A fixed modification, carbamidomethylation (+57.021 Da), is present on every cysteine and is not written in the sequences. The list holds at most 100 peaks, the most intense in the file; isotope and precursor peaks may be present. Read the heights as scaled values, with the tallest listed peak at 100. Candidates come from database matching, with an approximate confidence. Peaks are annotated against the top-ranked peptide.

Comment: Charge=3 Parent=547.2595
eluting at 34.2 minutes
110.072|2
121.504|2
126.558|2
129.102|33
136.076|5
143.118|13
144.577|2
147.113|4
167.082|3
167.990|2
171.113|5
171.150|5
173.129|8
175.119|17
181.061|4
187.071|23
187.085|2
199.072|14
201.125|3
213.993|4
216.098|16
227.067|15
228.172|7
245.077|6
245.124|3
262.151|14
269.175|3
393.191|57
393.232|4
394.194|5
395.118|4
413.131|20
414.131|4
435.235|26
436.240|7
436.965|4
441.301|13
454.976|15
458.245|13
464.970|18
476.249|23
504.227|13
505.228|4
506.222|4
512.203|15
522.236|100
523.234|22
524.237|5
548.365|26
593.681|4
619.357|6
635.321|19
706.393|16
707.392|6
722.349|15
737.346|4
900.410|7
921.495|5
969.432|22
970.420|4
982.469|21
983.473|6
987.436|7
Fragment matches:
mz,ion
175.12,y1 +R
262.15,y2 +S
393.19,y3 +M
522.24,y4 +E
635.32,y5 +I
722.35,y6 +S
982.47,y8 +PY
245.08,b2 +EN[Deamidated]
245.12,y2-NH3
504.23,y4-H2O
227.07,b2-H2O
413.13,b4-H2O
512.20,b5-H2O
737.35,b7-H2O
900.41,b8-H2O
987.44,b9-H2O
173.13,internal SI-CO
187.07,internal GE
201.13,internal SI
228.17,internal VK
476.25,internal KPYS
136.08,immonium Y
394.19,y3 iso1
414.13,b4-H2O iso1
505.23,y4-H2O iso1
523.23,y4 iso1
524.24,y4 iso2
983.47,y8 iso1
Call: EN[Deamidated]GEVKPYSIEMSR
Probability correct: 0.99
Chemical formula: C69H110N18O26S
Precursor mass error: +0.4 ppm
Matched intensity: 59%
Bond coverage: 8 of 13
Source protein: COMM domain-containing protein 8 (COMMD8, Q9NX08)
Protein positions: 149-162
Residues the ladder does not order: E1-N2, G3-K6, P7-Y8

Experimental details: The analysed material came from Homo sapiens. The digesting enzyme was trypsin. Fragmentation method: HCD.